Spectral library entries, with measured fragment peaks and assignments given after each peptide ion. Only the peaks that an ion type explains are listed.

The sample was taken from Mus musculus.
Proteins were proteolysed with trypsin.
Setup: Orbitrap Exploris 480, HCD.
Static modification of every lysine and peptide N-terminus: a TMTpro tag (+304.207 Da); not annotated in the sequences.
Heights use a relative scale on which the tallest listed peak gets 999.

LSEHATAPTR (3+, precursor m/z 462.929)
```
158.093|47 = y1-NH3
175.120|266 = y1
181.109|53 = int HA-CO
199.109|59 = int PT
209.105|95 = int HA
267.110|63 = int EH
305.216|71 = whole tag
354.143|41 = int SEH
356.194|310 = y3-NH3
373.221|208 = y3
377.205|62 = y7²⁺
386.222|339 = b4²⁺
418.300|161 = b1
421.741|42 = b5²⁺
427.233|73 = y4-NH3
444.259|193 = y4
472.265|44 = b6²⁺
487.322|93 = b2-H2O
505.333|235 = b2
545.306|748 = y5
598.333|127 = y6-H2O
606.381|250 = a3
616.343|693 = y6
634.376|999 = b3
753.403|157 = y7
969.480|146 = y9
```
Match confidence: 0.99

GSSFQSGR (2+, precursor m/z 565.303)
```
120.081|999 = immonium F
158.093|657 = y1-NH3
175.120|987 = y1
215.115|247 = y2-NH3
232.142|292 = y2
302.147|277 = y3-NH3
305.216|221 = whole tag
319.173|188 = y3
430.206|261 = y4-NH3
518.292|149 = b3-H2O
536.303|823 = b3
556.298|164 = p-H2O²⁺
594.302|177 = y5
655.376|392 = a4
681.333|184 = y6
683.372|715 = b4
768.368|163 = y7
811.430|414 = b5
```
Match confidence: 0.99

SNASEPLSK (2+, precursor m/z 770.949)
```
305.216|149 = whole tag
392.250|136 = b1
451.322|215 = y1
506.294|167 = b2
538.354|348 = y2
577.329|264 = b3
664.363|274 = b4
748.492|999 = y4
765.409|126 = a5
793.405|799 = b5
877.536|119 = y5
1003.544|108 = b7
```
Match confidence: 0.99

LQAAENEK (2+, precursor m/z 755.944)
```
305.215|727 = whole tag
390.305|453 = a1
418.300|999 = b1
451.322|754 = y1
518.366|152 = a2
546.360|858 = b2
580.366|378 = y2
589.405|123 = a3
617.398|805 = b3
688.436|560 = b4
694.410|781 = y3
805.440|106 = y4-H2O
817.479|584 = b5
823.453|578 = y4
894.490|549 = y5
931.522|417 = b6
965.528|474 = y6
1060.567|486 = b7
1075.579|154 = y7-H2O
1076.565|173 = y7-NH3
1093.588|478 = y7
```
Match confidence: 0.99

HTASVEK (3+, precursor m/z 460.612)
```
159.114|262 = int SV-CO
187.109|74 = int SV
221.641|792 = b1²⁺
263.160|978 = b2-H2O²⁺
272.166|641 = b2²⁺
298.679|249 = b3-H2O²⁺
305.215|260 = whole tag
307.684|180 = b3²⁺
342.195|710 = b4-H2O²⁺
351.201|376 = b4²⁺
414.280|244 = a1
442.275|869 = b1
451.322|765 = y1
543.324|138 = b2
562.355|168 = y2-H2O
580.366|999 = y2
596.352|78 = b3-H2O
614.361|129 = b3
679.434|179 = y3
683.382|172 = b4-H2O
701.393|149 = b4
766.467|379 = y4
```
Match confidence: 0.99

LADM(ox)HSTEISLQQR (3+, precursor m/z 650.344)
```
175.120|292 = y1
529.769|243 = b7-H2O²⁺
604.365|999 = b3
631.355|347 = y5
687.402|553 = b4-CH4SO
727.412|163 = y6-NH3
744.440|412 = y6
751.401|236 = b4
873.482|360 = y7
974.530|432 = y8
1061.563|875 = y9
```
Match confidence: 0.99